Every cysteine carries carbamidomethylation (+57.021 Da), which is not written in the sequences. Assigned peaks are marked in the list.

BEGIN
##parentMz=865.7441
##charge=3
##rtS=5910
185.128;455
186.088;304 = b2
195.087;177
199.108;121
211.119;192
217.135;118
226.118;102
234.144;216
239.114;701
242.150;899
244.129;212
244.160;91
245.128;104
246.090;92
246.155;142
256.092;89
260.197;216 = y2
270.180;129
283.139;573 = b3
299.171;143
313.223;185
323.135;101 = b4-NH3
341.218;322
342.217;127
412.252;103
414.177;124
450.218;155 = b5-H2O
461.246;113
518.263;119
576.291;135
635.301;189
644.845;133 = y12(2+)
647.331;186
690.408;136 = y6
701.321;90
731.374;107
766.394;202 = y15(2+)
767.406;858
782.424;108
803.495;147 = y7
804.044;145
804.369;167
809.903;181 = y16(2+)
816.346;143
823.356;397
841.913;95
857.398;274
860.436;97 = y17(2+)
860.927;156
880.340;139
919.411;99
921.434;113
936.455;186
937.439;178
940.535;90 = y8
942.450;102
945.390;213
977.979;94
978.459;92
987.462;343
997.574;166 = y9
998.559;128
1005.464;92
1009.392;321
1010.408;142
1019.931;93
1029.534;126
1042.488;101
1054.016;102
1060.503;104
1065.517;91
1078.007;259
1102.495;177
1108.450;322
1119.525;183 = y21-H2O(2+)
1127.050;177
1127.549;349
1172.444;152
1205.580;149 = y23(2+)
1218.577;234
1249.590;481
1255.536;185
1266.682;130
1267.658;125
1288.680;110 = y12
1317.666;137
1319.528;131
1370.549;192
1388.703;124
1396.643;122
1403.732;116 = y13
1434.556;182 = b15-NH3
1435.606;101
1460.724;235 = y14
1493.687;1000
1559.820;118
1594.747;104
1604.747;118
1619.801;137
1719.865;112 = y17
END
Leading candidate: ANPGQMNYTSAGN(deam)GSFGHLSTELLK
Estimated confidence: very strong
Also possible: none close
Mods: deamidation on N13 | Theoretical neutral mass: 2594.2071 Da | Species: Cupriavidus metallidurans | Precursor neutral mass: 2594.210 Da | Order not fixed by the main ion series: A1-N2, G4-Y8, G14-F16, S20-L23, L24-K25

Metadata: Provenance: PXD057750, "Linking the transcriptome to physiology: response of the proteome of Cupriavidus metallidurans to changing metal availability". Organism of origin: Cupriavidus metallidurans CH34. Conditions of this sample: medium: Tris-buffered mineral salt medium with sodium gluconate. The digestion used trypsin. For these measurements the instrument was Orbitrap Exploris 480 and fragmentation was done by HCD.